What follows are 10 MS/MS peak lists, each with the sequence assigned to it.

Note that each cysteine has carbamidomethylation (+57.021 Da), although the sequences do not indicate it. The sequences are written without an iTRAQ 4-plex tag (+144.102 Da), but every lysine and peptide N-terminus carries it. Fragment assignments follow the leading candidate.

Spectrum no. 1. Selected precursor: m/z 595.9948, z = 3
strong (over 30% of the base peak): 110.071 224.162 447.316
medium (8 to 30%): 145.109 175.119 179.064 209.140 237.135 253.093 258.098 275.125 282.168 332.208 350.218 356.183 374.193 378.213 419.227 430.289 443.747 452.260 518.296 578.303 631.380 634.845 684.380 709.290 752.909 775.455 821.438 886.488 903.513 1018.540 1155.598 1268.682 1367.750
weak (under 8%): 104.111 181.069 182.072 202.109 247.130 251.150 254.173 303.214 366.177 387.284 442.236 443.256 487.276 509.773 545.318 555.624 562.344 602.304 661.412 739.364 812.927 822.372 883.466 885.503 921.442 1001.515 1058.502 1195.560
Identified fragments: 175.119 -> y1 +R; 447.316 -> y2 +K; 224.162 -> y2++; 562.344 -> y3 +D; 661.412 -> y4 +V; 775.455 -> y5 +N; 903.513 -> y6 +Q; 452.260 -> y6++; 1018.540 -> y7 +D; 509.773 -> y7++; 1155.598 -> y8 +H; 578.303 -> y8++; 1268.682 -> y9 +L; 634.845 -> y9++; 1367.750 -> y10 +V; 684.380 -> y10++; 752.909 -> y11++ +H; 282.168 -> b1 +H; 419.227 -> b2 +H; 518.296 -> b3 +V; 631.380 -> b4 +L; 883.466 -> b6 +HD; 442.236 -> b6++; 430.289 -> y2-NH3; 545.318 -> y3-NH3; 885.503 -> y6-H2O; 886.488 -> y6-NH3; 443.256 -> y6-H2O++; 443.747 -> y6-NH3++; 1001.515 -> y7-NH3; 254.173 -> a1; 209.140 -> int(HV-CO); 237.135 -> int(HV); 251.150 -> int(LH); 253.093 -> int(HD); 350.218 -> int(HVL); 366.177 -> int(LHD); 487.276 -> int(HVLH); 110.071 -> imm H; 145.109 -> tag ion
Leading candidate: HHVLHDQNVDKR (99%)
Explained intensity: 74%

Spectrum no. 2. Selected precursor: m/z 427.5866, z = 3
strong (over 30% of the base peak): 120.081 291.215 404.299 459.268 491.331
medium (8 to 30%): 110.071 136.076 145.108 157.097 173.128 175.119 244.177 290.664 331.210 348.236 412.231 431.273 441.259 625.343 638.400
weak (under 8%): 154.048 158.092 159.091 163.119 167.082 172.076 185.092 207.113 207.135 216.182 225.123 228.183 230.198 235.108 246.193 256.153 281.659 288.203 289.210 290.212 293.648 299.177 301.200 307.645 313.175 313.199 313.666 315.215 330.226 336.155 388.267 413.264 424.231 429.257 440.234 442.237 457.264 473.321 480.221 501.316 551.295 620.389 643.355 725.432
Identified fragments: 291.215 -> y1 +K; 404.299 -> y2 +I; 491.331 -> y3 +S; 638.400 -> y4 +F; 725.432 -> y5 +S; 244.177 -> b1 +V; 331.210 -> b2 +S; 459.268 -> b3 +Q; 643.355 -> b5 +PS; 473.321 -> y3-H2O; 620.389 -> y4-H2O; 313.199 -> b2-H2O; 441.259 -> b3-H2O; 442.237 -> b3-NH3; 625.343 -> b5-H2O; 216.182 -> a1; 431.273 -> a3; 157.097 -> int(PS-CO); 167.082 -> int(PS-H2O); 185.092 -> int(PS); 207.113 -> int(SF-CO); 235.108 -> int(SF); 120.081 -> imm F; 145.108 -> tag ion
Leading candidate: VSQPSFSIK (99%)
Explained intensity: 71%

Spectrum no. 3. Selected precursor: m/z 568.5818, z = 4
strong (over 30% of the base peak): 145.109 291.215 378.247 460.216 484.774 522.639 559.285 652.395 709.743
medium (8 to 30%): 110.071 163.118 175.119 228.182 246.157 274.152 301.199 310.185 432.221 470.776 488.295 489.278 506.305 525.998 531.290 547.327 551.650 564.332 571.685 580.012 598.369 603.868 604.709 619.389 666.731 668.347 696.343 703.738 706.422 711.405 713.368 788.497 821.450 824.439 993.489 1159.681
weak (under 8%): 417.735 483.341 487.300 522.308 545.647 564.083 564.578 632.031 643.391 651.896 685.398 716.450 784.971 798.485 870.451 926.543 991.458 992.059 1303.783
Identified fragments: 291.215 -> y1 +K; 378.247 -> y2 +S; 506.305 -> y3 +Q; 619.389 -> y4 +I; 706.422 -> y5 +S; 821.450 -> y6 +D; 547.327 -> y7++ +K; 603.868 -> y8++ +L; 1303.783 -> y9 +P; 652.395 -> y9++; 788.497 -> y10++ +K; 525.998 -> y10+++; 571.685 -> y11+++ +H; 604.709 -> y12+++ +V; 666.731 -> y14+++ +GE; 274.152 -> b1 +E; 460.216 -> b3 +GE; 559.285 -> b4 +V; 696.343 -> b5 +H; 484.774 -> b6++ +K; 522.639 -> b10+++; 551.650 -> b11+++ +S; 632.031 -> b13+++ +IQ; 488.295 -> y3-H2O; 489.278 -> y3-NH3; 643.391 -> y9-H2O++; 246.157 -> a1; 432.221 -> a3; 531.290 -> a4; 668.347 -> a5; 564.083 -> precursor-H2O++++; 564.332 -> precursor-NH3++++; 483.341 -> int(KPL); 598.369 -> int(PLKD); 685.398 -> int(PLKDS); 798.485 -> int(PLKDSI); 110.071 -> imm H; 145.109 -> tag ion; 564.578 -> precursor-NH3++++ isotope
Leading candidate: EGEVHKPLKDSIQSK (99%)
Explained intensity: 71%

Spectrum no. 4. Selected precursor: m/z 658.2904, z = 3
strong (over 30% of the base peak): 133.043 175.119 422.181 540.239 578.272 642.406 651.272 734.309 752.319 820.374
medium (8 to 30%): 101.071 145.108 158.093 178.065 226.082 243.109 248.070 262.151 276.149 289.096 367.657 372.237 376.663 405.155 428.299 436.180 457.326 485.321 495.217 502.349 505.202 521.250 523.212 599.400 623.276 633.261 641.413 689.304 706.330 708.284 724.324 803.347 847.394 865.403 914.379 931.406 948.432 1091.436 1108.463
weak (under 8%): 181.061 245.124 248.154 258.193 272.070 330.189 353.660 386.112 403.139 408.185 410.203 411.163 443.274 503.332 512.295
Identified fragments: 175.119 -> y1 +R; 262.151 -> y2 +S; 422.181 -> y3 +C; 521.250 -> y4 +V; 578.272 -> y5 +G; 706.330 -> y6 +Q; 820.374 -> y7 +N; 948.432 -> y8 +Q; 1108.463 -> y9 +C; 276.149 -> b1 +M; 436.180 -> b2 +C; 523.212 -> b3 +S; 651.272 -> b4 +Q; 752.319 -> b5 +T; 865.403 -> b6 +L; 158.093 -> y1-NH3; 245.124 -> y2-NH3; 405.155 -> y3-NH3; 689.304 -> y6-NH3; 803.347 -> y7-NH3; 931.406 -> y8-NH3; 1091.436 -> y9-NH3; 505.202 -> b3-H2O; 633.261 -> b4-H2O; 734.309 -> b5-H2O; 847.394 -> b6-H2O; 248.154 -> a1; 408.185 -> a2; 495.217 -> a3; 623.276 -> a4; 724.324 -> a5; 243.109 -> int(QN); 248.070 -> int(CS); 289.096 -> int(CQ); 403.139 -> int(CQN); 101.071 -> imm Q; 133.043 -> imm C(cam); 145.108 -> tag ion
Leading candidate: MCSQTLCQNQGVCSR (99%)
Explained intensity: 75%

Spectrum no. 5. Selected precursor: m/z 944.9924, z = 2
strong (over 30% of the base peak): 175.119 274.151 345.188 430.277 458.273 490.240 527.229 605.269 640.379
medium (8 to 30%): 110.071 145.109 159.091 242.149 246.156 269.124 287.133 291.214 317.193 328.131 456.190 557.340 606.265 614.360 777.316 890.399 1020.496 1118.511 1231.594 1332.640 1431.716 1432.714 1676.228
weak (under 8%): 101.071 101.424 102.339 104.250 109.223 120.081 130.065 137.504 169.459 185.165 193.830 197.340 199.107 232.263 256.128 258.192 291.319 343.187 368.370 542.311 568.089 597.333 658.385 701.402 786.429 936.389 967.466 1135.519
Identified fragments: 175.119 -> y1 +R; 490.240 -> y3 +WE; 605.269 -> y4 +D; 777.316 -> y6 +GD; 890.399 -> y7 +L; 1118.511 -> y9 +VE; 1231.594 -> y10 +L; 1332.640 -> y11 +T; 1431.716 -> y12 +V; 274.151 -> b1 +E; 345.188 -> b2 +A; 458.273 -> b3 +I; 557.340 -> b4 +V; 658.385 -> b5 +T; 287.133 -> y2-NH3; 640.379 -> b5-H2O; 246.156 -> a1; 317.193 -> a2; 430.277 -> a3; 159.091 -> imm W; 145.109 -> tag ion; 1432.714 -> y12 isotope
Leading candidate: EAIVTLVELGDDWER (99%)
Explained intensity: 69%

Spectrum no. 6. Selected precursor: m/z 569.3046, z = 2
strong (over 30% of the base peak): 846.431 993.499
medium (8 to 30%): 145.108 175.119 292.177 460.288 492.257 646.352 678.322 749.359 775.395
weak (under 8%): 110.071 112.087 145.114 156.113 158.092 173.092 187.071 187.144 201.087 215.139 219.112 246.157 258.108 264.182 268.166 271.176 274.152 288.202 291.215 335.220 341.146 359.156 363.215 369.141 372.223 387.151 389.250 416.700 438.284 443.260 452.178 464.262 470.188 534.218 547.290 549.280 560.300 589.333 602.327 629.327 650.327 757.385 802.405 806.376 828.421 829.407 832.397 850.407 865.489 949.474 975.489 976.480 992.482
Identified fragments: 175.119 -> y1 +R; 288.202 -> y2 +L; 389.250 -> y3 +T; 460.288 -> y4 +A; 589.333 -> y5 +E; 646.352 -> y6 +G; 775.395 -> y7 +E; 846.431 -> y8 +A; 292.177 -> b1 +F; 363.215 -> b2 +A; 492.257 -> b3 +E; 549.280 -> b4 +G; 678.322 -> b5 +E; 749.359 -> b6 +A; 850.407 -> b7 +T; 158.092 -> y1-NH3; 271.176 -> y2-NH3; 372.223 -> y3-NH3; 443.260 -> y4-NH3; 629.327 -> y6-NH3; 757.385 -> y7-H2O; 828.421 -> y8-H2O; 829.407 -> y8-NH3; 832.397 -> b7-H2O; 264.182 -> a1; 335.220 -> a2; 464.262 -> a3; 650.327 -> a5; 560.300 -> precursor-H2O++; 173.092 -> int(AT); 187.071 -> int(EG); 187.144 -> int(TL-CO); 201.087 -> int(AE); 215.139 -> int(TL); 258.108 -> int(AEG); 359.156 -> int(GEAT); 387.151 -> int(AEGE); 112.087 -> imm R-NH3; 145.108 -> tag ion
Leading candidate: FAEGEATLR (99%)
Explained intensity: 64%

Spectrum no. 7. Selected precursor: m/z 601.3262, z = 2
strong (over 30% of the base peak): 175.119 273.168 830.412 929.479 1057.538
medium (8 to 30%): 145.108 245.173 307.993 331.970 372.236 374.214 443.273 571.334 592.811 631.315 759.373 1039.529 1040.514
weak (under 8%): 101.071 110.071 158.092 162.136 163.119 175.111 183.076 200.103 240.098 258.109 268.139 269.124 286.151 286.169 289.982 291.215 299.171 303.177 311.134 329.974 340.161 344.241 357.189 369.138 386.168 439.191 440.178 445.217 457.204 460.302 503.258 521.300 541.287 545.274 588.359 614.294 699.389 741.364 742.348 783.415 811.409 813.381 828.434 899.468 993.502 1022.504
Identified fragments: 175.119 -> y1 +R; 303.177 -> y2 +Q; 374.214 -> y3 +A; 503.258 -> y4 +E; 631.315 -> y5 +Q; 759.373 -> y6 +Q; 830.412 -> y7 +A; 929.479 -> y8 +V; 273.168 -> b1 +Q; 372.236 -> b2 +V; 443.273 -> b3 +A; 571.334 -> b4 +Q; 699.389 -> b5 +Q; 828.434 -> b6 +E; 899.468 -> b7 +A; 158.092 -> y1-NH3; 286.151 -> y2-NH3; 357.189 -> y3-NH3; 614.294 -> y5-NH3; 741.364 -> y6-H2O; 742.348 -> y6-NH3; 813.381 -> y7-NH3; 811.409 -> b6-NH3; 245.173 -> a1; 344.241 -> a2; 592.811 -> precursor-NH3++; 200.103 -> int(AQ); 240.098 -> int(QE-H2O); 258.109 -> int(QE); 299.171 -> int(VAQ); 386.168 -> int(QQE); 457.204 -> int(AQQE); 101.071 -> imm Q; 145.108 -> tag ion
Leading candidate: QVAQQEAQR (99%)
Explained intensity: 63%

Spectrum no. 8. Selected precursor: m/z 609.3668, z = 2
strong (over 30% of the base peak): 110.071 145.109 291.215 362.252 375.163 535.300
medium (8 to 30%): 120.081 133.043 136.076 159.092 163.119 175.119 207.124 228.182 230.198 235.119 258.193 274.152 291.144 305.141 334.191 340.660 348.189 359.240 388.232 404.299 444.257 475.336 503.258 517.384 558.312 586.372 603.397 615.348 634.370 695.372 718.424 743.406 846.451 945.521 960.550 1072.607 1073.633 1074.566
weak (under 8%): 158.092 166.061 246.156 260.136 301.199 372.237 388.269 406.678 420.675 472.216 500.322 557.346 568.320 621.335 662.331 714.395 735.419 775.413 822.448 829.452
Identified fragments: 291.215 -> y1 +K; 362.252 -> y2 +A; 475.336 -> y3 +L; 603.397 -> y4 +Q; 718.424 -> y5 +D; 960.550 -> y7 +LE; 258.193 -> b1 +I; 500.322 -> b3 +LE; 615.348 -> b4 +D; 743.406 -> b5 +Q; 586.372 -> y4-NH3; 829.452 -> y6-H2O; 230.198 -> a1; 145.109 -> tag ion
Leading candidate: ILEDQLAK (90%)
Explained intensity: 37%

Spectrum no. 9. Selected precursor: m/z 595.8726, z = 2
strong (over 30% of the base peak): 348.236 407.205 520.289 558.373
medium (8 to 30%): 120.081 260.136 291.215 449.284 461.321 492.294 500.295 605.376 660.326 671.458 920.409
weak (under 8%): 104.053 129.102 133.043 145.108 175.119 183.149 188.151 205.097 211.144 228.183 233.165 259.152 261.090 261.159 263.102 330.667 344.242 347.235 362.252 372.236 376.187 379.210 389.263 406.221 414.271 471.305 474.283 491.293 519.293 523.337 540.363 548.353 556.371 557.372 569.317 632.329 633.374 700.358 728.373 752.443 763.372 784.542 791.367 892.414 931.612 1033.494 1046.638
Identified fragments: 291.215 -> y1 +K; 348.236 -> y2 +G; 461.321 -> y3 +I; 558.373 -> y4 +P; 671.458 -> y5 +I; 784.542 -> y6 +L; 931.612 -> y7 +F; 260.136 -> b1 +D; 407.205 -> b2 +F; 520.289 -> b3 +L; 633.374 -> b4 +I; 540.363 -> y4-H2O; 379.210 -> a2; 492.294 -> a3; 605.376 -> a4; 183.149 -> int(IP-CO); 211.144 -> int(IP); 233.165 -> int(FL-CO); 261.159 -> int(FL); 120.081 -> imm F; 145.108 -> tag ion
Leading candidate: DFLIPIGK (99%)
Explained intensity: 75%

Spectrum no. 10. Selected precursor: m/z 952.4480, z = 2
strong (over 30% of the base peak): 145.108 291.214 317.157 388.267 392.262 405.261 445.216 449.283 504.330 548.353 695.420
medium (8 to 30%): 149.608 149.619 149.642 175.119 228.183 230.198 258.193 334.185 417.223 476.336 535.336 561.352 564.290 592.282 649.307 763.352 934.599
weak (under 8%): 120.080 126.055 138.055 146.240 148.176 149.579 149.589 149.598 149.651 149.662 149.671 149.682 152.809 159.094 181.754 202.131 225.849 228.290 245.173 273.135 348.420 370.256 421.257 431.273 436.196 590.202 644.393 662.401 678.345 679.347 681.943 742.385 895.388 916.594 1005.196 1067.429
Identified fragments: 291.214 -> y1 +K; 388.267 -> y2 +P; 535.336 -> y3 +F; 202.131 -> b1 +G; 317.157 -> b2 +D; 445.216 -> b3 +Q; 592.282 -> b4 +F; 649.307 -> b5 +G; 763.352 -> b6 +N; 1067.429 -> b9 +CGS; 370.256 -> y2-H2O; 417.223 -> a3; 564.290 -> a4; 120.080 -> imm F; 145.108 -> tag ion
Leading candidate: GDQFGNCGSSSQFPK (99%)
Explained intensity: 39%

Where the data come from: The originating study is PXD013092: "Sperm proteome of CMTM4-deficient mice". Organism(s): Mus musculus. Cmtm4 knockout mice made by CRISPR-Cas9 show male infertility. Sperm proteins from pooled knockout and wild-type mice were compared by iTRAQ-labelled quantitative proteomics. Experimental condition: material: sperm; itraq mix: Cmtm4 knockout and wild type. The sample was digested using trypsin. Instrument = Q Exactive.